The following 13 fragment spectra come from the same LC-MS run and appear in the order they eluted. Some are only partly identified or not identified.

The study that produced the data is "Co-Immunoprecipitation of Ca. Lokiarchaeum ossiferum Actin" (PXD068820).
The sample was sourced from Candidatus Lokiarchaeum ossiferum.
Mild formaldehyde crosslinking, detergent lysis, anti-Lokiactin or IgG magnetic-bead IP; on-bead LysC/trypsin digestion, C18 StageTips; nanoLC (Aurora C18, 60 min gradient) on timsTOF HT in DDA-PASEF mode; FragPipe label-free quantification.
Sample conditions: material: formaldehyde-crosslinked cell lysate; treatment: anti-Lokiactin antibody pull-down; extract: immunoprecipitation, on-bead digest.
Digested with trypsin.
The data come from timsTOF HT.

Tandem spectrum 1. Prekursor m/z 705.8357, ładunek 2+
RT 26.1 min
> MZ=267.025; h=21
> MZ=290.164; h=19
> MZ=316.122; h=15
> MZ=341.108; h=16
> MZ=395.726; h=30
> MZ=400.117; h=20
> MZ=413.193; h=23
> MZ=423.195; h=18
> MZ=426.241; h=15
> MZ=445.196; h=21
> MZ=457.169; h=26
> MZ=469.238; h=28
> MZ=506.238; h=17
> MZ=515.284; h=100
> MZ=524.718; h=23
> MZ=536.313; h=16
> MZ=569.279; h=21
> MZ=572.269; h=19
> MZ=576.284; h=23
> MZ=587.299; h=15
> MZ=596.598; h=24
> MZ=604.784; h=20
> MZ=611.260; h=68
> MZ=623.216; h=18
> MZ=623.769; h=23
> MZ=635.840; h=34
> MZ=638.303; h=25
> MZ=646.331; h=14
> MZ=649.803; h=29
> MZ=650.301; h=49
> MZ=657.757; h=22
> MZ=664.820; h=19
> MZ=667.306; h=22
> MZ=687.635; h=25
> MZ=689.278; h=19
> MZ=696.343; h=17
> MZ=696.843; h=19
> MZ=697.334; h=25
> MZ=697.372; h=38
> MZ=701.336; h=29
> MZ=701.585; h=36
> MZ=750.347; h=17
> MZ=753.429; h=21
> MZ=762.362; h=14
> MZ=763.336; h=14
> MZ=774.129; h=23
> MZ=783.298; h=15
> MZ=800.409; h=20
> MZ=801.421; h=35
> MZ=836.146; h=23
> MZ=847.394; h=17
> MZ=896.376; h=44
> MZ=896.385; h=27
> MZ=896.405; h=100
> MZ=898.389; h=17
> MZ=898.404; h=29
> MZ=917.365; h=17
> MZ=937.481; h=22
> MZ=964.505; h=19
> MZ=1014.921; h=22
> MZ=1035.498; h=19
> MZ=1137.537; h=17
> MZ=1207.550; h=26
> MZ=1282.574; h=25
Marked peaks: nothing assigned
Call: no peptide assigned

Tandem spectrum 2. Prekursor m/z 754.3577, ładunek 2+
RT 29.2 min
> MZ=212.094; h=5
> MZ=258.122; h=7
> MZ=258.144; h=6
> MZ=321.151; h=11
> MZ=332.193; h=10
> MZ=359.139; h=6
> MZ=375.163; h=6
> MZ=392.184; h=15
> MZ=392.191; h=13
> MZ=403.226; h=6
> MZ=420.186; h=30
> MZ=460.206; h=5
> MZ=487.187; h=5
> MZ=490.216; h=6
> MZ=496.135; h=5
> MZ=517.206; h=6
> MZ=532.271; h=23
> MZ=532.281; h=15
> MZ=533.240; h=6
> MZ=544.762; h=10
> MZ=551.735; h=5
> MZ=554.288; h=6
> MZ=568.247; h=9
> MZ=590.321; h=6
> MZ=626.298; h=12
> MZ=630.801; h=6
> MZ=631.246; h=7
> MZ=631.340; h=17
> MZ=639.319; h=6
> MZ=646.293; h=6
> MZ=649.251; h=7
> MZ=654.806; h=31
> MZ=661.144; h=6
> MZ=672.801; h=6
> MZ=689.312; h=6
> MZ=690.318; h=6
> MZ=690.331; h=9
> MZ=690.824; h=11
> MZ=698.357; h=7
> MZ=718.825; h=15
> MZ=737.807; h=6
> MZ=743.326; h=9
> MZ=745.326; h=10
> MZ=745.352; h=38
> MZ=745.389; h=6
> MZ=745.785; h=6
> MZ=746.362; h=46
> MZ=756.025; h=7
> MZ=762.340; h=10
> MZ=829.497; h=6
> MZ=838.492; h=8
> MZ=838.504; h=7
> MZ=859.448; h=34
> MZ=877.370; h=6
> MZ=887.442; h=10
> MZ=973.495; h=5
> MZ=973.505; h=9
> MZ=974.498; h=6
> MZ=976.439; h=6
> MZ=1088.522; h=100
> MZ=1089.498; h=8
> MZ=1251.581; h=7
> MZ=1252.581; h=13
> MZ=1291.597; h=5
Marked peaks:
332.193: y3 +ANK
403.226: y4 +A
532.271: y5 +E
631.340: y6 +V
746.362: y7 +D
859.448: y8 +I
973.495: y9 +N
1088.522: y10 +N[Deamidated]
544.762: y10 2+
1251.581: y11 +Y
626.298: y11 2+
654.806: y12 2+ +G
690.331: y13 2+ +A
718.825: y14 2+ +G
420.186: b5
649.251: b7 +N[Deamidated]N
762.340: b8 +I
877.370: b9 +D
976.439: b10 +V
1291.597: y12-NH3
646.293: y12-NH3 2+
517.206: b6-H2O
631.246: b7-H2O
745.326: b8-NH3
392.191: a5
745.352: prec-H2O 2+
974.498: y9 isotope
Call: AGAGYN[Deamidated]NIDVEAANK
Match confidence: fairly high
Other contenders: AGAGYNN[Deamidated]IDVEAANK [very low]
The peaks do not settle the modification site.
Mods: deamidation on N6; Taxon: Candidatus Lokiarchaeum

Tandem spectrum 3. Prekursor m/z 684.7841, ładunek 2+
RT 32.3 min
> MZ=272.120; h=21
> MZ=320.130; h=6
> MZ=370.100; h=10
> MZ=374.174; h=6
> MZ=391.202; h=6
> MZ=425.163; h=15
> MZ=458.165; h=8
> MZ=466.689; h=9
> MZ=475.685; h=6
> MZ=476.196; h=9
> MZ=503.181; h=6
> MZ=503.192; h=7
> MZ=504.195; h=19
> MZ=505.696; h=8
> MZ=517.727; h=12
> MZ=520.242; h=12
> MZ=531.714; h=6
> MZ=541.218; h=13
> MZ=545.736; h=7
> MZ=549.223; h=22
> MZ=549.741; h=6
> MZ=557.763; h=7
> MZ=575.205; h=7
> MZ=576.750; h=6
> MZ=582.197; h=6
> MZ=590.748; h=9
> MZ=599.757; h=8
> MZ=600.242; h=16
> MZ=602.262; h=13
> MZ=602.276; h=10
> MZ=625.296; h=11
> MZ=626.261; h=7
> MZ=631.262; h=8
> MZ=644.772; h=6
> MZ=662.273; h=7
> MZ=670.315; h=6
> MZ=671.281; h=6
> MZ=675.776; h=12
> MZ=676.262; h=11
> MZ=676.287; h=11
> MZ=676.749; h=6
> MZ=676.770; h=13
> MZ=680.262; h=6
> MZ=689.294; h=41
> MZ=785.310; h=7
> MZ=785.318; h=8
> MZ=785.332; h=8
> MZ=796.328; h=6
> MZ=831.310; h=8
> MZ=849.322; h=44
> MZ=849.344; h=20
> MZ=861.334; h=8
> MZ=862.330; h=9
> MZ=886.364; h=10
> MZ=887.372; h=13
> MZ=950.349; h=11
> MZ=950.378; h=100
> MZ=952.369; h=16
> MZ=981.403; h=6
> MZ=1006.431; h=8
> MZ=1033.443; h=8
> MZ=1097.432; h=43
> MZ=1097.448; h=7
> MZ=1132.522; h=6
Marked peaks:
503.192: y4
602.262: y5 +V
689.294: y6 +S
849.322: y7 +C[Carbamidomethyl]
425.163: y7 2+
950.378: y8 +T
475.685: y8 2+
1097.432: y9 +F
549.223: y9 2+
272.120: b3 +GDV
520.242: b5 +FT
680.262: b6 +C[Carbamidomethyl]
625.296: y6-CH4SO
671.281: y6-H2O
831.310: y7-H2O
466.689: y8-H2O 2+
1033.443: y9-CH4SO
662.273: b6-H2O
631.262: b11-H2O 2+
675.776: prec-H2O 2+
676.262: prec-NH3 2+
676.770: prec-NH3 2+ isotope
Call: GDVFTC[Carbamidomethyl]SVM[Oxidation]HEA
Match confidence: fairly high
Other contenders: GDVFTC[Carbamidomethyl]SVMH[Oxidation]EA [very low]
The peaks do not settle the modification site.
Mods: carbamidomethylation on C6 and oxidation on M9; Cleavage: one end was not made by the enzyme

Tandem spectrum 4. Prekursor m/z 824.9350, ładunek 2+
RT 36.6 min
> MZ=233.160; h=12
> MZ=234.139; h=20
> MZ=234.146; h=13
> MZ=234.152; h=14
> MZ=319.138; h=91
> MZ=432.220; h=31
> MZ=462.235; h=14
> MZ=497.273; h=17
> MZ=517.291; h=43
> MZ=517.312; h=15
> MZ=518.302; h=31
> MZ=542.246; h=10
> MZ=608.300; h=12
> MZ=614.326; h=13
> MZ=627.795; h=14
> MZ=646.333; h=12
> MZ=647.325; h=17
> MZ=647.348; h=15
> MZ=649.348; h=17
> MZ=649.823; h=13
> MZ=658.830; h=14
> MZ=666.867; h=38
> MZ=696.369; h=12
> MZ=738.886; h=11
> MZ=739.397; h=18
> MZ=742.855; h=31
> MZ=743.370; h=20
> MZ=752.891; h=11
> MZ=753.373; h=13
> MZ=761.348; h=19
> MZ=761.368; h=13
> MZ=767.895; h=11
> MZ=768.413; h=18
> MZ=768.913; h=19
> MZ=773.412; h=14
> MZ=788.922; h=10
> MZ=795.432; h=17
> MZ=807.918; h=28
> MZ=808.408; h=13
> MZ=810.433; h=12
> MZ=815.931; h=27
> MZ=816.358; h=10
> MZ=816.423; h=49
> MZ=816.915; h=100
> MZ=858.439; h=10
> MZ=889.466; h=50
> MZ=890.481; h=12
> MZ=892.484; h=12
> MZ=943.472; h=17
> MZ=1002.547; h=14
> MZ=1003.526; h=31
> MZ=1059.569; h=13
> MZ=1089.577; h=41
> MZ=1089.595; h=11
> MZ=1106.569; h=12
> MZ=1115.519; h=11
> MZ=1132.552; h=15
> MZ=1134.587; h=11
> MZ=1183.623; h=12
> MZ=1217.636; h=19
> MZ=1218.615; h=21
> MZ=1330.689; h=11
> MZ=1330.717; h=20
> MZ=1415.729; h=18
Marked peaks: nothing assigned
Call: no confident match

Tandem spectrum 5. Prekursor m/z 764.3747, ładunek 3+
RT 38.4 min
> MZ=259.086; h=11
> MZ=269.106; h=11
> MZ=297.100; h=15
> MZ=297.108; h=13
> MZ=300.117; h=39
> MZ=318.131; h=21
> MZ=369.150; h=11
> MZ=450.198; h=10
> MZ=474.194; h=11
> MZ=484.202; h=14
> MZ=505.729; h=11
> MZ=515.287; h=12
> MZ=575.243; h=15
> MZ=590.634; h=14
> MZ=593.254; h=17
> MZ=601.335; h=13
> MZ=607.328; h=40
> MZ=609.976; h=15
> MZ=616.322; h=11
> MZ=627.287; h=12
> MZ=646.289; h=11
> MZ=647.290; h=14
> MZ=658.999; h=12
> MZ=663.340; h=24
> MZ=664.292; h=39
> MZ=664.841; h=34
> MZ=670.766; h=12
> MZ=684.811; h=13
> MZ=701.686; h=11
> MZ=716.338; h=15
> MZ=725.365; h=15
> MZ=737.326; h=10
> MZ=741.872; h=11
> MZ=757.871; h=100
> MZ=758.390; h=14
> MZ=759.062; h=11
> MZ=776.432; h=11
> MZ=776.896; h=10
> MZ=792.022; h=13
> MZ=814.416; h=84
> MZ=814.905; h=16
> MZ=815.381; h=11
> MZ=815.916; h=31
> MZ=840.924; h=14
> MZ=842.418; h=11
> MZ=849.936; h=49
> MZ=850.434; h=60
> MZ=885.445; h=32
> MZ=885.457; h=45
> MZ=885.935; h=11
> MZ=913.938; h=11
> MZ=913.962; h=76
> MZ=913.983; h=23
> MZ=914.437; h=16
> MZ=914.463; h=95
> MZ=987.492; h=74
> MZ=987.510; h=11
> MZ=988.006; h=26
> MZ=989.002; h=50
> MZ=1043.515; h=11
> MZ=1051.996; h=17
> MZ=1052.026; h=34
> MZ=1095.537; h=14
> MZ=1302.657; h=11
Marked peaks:
607.328: y11 2+
664.841: y12 2+ +N[Deamidated]
757.871: y14 2+ +AD
814.416: y15 2+ +I
849.936: y16 2+ +A
885.445: y17 2+ +A
913.962: y18 2+ +G
987.492: y19 2+ +F
1052.026: y20 2+ +E
701.686: y20 3+
1095.537: y21 2+ +S
318.131: b3 +TSE
593.254: b6 +FGA
664.292: b7 +A
840.924: y16-H2O 2+
1043.515: y20-NH3 2+
300.117: b3-H2O
575.243: b6-H2O
646.289: b7-H2O
850.434: y16 2+ isotope
914.463: y18 2+ isotope
Call: TSEFGAAIADN[Deamidated]GQGREHAFLAK
Match confidence: fairly high
Mods: deamidation on N11; Taxon: Candidatus Lokiarchaeum

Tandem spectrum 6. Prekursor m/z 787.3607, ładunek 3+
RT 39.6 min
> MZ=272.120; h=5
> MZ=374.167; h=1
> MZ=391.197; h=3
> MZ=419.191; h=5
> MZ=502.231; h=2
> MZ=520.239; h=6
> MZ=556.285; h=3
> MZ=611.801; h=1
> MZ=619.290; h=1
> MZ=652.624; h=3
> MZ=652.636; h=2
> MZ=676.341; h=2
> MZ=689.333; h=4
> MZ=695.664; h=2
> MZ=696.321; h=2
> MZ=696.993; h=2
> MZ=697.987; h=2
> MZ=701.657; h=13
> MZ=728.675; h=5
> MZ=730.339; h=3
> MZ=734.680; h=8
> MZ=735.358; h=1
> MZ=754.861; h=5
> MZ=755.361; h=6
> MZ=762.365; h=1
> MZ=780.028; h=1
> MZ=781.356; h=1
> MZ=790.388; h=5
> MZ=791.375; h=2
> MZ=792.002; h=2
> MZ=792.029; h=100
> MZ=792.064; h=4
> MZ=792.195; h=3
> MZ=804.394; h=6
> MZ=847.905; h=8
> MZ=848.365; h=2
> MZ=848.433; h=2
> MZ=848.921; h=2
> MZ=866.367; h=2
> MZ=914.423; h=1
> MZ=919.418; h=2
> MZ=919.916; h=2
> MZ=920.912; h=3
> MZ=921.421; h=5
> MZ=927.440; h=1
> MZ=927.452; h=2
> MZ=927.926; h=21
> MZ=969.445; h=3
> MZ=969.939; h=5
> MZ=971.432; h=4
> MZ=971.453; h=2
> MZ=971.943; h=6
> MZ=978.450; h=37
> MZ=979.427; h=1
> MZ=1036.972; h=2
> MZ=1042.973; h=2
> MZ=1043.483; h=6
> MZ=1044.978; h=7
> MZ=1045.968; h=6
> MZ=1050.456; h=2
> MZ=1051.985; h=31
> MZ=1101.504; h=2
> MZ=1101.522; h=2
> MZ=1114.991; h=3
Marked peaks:
676.341: y5
790.388: y6 +N
927.440: y7 +H
556.285: y9 2+ +AL
689.333: y11 2+ +HE
754.861: y12 2+ +M
804.394: y13 2+ +V
847.905: y14 2+ +S
927.926: y15 2+ +C[Carbamidomethyl]
971.432: y16 2+ +S
1044.978: y17 2+ +F
272.120: b3 +GDV
419.191: b4 +F
611.801: y10-H2O 2+
919.418: y15-NH3 2+
391.197: a4
781.356: prec-H2O 3+
755.361: y12 2+ isotope
919.916: y15-NH3 2+ isotope
971.943: y16 2+ isotope
Call: GDVFSC[Carbamidomethyl]SVMHEALHNHYTQK
Match confidence: medium

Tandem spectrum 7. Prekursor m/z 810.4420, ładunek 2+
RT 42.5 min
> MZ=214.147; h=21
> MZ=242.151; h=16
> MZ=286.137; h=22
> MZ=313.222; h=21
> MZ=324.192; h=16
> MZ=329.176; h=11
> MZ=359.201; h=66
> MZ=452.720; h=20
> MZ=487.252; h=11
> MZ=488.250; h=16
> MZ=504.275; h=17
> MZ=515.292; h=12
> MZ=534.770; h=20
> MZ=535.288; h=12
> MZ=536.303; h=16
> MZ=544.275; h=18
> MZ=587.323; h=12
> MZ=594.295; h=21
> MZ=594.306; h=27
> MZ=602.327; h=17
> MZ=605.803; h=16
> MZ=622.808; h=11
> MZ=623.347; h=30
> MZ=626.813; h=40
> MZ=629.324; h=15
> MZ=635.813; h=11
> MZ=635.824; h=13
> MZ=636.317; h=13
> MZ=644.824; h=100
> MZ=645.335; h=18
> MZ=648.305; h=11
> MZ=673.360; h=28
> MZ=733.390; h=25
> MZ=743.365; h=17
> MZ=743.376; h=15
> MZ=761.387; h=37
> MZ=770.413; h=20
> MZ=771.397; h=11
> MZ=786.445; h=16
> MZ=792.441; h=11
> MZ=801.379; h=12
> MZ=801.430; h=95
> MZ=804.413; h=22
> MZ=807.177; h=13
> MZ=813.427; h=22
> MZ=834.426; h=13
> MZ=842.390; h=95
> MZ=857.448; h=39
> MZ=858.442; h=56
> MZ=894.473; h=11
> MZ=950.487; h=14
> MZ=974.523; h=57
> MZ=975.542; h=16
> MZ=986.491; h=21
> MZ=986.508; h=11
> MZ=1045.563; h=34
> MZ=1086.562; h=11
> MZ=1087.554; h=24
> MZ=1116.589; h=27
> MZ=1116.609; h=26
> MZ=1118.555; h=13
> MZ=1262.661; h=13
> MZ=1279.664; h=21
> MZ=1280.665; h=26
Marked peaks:
359.201: y3 +PSR
515.292: y5 +GV
602.327: y6 +S
673.360: y7 +A
786.445: y8 +L
974.523: y10 +ST
1045.563: y11 +A
587.323: y12 2+ +Q
733.390: b7
834.426: b8 +T
629.324: b6-NH3
801.430: prec-H2O 2+
Call: GLIYQASTLASGVPSR
Match confidence: medium

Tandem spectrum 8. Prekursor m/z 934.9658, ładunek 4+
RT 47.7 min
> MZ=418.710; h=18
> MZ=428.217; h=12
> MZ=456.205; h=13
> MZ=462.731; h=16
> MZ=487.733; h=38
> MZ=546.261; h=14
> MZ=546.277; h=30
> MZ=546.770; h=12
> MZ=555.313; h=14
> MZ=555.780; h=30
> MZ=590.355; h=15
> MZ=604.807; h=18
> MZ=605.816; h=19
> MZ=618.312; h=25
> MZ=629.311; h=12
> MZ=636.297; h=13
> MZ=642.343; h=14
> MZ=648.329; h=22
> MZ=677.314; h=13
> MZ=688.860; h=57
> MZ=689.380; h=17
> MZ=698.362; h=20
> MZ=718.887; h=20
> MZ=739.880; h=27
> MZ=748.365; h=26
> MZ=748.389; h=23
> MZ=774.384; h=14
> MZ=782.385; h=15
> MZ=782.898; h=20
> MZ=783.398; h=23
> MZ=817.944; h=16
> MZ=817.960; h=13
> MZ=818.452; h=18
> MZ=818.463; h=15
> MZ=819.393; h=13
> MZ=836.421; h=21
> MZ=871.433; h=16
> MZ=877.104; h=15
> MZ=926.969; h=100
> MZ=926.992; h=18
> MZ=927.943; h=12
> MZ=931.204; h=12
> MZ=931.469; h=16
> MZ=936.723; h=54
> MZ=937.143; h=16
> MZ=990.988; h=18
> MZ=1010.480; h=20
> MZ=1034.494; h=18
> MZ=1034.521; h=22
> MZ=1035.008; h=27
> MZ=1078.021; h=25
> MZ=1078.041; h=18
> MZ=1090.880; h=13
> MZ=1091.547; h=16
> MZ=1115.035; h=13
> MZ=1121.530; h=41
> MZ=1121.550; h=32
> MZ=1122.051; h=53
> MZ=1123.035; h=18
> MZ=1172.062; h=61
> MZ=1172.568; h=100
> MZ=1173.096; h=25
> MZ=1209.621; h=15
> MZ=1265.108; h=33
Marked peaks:
590.355: y5
698.362: y13 2+
926.969: y17 2+
618.312: y17 3+
990.988: y18 2+ +Q
1034.521: y19 2+ +S
1078.021: y20 2+ +S
1121.550: y21 2+ +S
1172.062: y22 2+ +T
1265.108: y24 2+ +SV
636.297: b6
836.421: b8 +SL
1010.480: b10 +SS
456.205: b5-NH3
819.393: b8-NH3
1091.547: b11-H2O
1122.051: y21 2+ isotope
1172.568: y22 2+ isotope
Call: QSSGLYSLSSVVSVTSSSQPVTC[Carbamidomethyl]NVAHPATN[Deamidated]TKVDK
Match confidence: low
Other contenders: QSSGLYSLSSVVSVTSSSQPVTC[Carbamidomethyl]N[Deamidated]VAHPATNTKVDK [very low]
The peaks do not settle the modification site.

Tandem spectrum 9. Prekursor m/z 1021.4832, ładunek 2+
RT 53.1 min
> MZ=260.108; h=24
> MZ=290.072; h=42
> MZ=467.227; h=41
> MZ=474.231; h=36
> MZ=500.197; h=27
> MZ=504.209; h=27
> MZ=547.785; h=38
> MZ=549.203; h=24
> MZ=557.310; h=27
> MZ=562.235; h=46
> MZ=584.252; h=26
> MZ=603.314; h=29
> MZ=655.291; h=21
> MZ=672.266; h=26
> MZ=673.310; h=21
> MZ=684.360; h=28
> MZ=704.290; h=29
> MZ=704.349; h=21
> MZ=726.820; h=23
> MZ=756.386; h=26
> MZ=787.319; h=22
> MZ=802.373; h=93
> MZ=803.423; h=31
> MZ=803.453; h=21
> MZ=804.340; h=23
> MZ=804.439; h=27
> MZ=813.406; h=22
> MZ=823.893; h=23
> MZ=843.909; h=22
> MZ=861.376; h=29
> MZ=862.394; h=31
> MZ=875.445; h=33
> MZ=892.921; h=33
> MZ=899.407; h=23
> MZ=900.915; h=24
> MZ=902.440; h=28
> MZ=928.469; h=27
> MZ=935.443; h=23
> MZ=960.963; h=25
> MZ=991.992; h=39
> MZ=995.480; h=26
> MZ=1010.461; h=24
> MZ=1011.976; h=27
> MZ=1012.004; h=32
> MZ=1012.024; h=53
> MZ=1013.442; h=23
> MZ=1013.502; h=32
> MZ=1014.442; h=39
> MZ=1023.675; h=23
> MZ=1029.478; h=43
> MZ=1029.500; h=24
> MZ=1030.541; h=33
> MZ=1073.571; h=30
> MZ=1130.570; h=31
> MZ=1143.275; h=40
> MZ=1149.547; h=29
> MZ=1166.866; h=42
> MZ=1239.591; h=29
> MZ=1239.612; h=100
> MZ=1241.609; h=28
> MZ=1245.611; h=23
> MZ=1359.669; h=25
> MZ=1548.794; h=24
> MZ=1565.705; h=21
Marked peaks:
467.227: y3 +EYR
1013.442: y8
1239.612: y10 +LI
260.108: b3 +MGA
584.252: b6-NH3
655.291: b7-NH3
899.407: b9-NH3
Call: MGAVNQAMLIDCQSLEYR
Match confidence: very low

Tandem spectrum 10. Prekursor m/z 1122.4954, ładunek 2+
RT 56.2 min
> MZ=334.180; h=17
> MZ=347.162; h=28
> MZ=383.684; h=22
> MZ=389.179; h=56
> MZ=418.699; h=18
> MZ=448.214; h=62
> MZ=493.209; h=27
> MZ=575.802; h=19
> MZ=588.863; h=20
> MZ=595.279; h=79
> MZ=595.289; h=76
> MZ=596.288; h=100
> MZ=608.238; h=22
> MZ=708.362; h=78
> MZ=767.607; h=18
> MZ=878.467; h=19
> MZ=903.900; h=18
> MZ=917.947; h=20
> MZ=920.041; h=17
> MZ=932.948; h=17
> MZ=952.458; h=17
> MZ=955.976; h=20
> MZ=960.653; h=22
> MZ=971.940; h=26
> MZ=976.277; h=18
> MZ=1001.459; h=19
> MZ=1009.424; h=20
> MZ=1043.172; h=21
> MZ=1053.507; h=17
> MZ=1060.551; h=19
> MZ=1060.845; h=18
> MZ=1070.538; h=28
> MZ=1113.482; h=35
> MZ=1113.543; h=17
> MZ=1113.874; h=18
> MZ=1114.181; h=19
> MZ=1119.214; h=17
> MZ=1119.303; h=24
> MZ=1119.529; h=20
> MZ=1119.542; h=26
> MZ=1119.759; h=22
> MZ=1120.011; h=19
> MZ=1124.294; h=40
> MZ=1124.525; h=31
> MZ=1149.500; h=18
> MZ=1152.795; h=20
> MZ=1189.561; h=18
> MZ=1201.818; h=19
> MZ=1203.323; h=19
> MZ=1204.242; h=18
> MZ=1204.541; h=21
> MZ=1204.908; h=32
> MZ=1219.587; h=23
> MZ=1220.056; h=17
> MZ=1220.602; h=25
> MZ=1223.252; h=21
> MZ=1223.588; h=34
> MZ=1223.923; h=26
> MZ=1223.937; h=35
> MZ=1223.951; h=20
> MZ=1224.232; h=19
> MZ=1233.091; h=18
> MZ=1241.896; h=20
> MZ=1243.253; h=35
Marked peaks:
347.162: y3 +N[Deamidated]GR
448.214: y4 +T
595.279: y5 +F
708.362: y6 +I
493.209: b4
608.238: b5 +D
1113.482: prec-H2O 2+
Call: MVFDDIDGDGDQDLIFTN[Deamidated]GR
Match confidence: medium

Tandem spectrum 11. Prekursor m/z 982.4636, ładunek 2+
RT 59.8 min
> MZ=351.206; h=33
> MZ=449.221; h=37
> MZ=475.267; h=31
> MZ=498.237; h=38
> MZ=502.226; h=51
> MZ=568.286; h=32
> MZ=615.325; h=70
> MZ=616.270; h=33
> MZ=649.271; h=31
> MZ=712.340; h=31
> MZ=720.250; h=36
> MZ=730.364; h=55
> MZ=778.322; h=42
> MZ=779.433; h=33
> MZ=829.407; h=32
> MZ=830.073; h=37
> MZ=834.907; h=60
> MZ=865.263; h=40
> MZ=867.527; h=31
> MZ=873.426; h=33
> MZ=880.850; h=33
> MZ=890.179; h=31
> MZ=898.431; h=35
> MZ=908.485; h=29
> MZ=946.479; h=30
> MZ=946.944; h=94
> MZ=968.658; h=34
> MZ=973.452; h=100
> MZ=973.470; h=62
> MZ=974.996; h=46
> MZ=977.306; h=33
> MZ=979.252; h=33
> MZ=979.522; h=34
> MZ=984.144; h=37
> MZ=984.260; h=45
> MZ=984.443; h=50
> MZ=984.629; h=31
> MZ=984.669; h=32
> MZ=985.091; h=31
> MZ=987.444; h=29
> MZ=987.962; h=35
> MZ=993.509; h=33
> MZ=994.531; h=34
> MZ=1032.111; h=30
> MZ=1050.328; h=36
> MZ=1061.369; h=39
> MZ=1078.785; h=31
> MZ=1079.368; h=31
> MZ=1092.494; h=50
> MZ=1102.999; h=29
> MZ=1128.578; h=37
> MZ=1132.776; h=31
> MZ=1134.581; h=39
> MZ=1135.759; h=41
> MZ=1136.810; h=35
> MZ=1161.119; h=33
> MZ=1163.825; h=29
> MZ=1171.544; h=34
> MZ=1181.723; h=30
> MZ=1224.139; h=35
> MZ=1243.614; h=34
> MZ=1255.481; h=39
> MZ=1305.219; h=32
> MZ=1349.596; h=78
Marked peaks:
351.206: y3 +FGK
987.444: y9
1349.596: y12 +NFT
946.944: y17 2+
502.226: b5
615.325: b6 +I
1092.494: b10
712.340: b7-NH3
973.452: prec-H2O 2+
Call: APEFGINFTN[Deamidated]GFTTDFGK
Match confidence: very low

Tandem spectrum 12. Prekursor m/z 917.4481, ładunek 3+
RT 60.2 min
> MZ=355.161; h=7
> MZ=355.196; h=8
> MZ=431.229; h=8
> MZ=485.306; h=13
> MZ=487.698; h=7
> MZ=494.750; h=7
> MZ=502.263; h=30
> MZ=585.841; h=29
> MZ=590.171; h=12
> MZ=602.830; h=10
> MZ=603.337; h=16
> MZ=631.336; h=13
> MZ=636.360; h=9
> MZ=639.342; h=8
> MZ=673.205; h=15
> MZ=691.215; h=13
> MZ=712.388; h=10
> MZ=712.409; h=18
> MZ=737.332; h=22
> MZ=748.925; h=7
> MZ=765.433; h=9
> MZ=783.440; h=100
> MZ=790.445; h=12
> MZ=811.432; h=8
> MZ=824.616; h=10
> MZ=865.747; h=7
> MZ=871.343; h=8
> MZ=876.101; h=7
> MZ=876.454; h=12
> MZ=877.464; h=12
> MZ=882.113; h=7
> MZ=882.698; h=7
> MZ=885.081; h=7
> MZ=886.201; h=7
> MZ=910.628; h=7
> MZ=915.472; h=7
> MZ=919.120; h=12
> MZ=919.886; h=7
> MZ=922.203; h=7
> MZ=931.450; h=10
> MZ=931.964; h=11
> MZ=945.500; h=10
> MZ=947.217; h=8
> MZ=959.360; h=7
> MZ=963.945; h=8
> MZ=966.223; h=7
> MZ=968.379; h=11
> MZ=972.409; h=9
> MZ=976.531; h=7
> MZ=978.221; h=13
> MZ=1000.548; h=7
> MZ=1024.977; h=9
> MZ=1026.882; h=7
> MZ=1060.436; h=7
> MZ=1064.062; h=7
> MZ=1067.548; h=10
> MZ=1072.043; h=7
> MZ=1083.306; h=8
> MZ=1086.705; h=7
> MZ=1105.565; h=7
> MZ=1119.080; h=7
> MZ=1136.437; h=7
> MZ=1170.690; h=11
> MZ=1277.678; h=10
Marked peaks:
790.445: y7
1277.678: y12
639.342: y12 2+
355.196: b4
502.263: b5 +F
712.409: b7 +PL
783.440: b8 +A
765.433: b8-H2O
431.229: int(PSVF)
590.171: int(PC[Carbamidomethyl]C[Carbamidomethyl]GD)
691.215: int(PC[Carbamidomethyl]C[Carbamidomethyl]GDT)
Call: APSVFPLAPC[Carbamidomethyl]C[Carbamidomethyl]GDTP[Oxidation]SSTVTLGC[Carbamidomethyl]LVK
Match confidence: very low

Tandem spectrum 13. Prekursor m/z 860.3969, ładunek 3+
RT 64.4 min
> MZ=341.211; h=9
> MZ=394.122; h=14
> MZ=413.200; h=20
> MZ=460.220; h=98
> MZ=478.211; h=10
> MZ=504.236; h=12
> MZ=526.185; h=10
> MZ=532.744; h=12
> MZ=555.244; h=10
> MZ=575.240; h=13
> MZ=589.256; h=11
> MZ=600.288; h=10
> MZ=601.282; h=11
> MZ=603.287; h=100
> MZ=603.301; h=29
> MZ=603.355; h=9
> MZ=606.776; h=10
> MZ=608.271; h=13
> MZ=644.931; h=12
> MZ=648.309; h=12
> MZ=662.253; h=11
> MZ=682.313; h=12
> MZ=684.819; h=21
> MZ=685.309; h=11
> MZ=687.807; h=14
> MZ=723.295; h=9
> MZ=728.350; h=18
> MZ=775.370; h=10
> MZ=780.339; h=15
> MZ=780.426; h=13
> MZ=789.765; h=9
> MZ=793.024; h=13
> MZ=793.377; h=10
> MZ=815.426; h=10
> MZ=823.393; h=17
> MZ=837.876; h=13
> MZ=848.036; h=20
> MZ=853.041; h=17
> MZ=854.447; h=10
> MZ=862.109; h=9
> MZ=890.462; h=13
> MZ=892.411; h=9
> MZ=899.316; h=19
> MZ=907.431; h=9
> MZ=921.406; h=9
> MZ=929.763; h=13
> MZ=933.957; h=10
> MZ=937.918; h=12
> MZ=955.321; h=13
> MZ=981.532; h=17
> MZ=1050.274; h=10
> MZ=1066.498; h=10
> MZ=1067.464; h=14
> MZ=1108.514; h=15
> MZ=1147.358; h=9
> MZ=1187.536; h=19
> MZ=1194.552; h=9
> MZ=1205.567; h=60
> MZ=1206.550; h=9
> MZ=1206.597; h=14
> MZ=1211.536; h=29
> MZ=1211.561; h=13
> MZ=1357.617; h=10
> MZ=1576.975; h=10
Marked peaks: nothing assigned
Call: C[Carbamidomethyl]EM[Oxidation]GGYQNDC[Carbamidomethyl]GWVAIYNRLKK via the M+1 peak
Match confidence: low
Other contenders: SGLFSSMLLHTSIDFVWAM[Oxidation]C[Carbamidomethyl]FGG [very low]
Different peptides fit this precursor.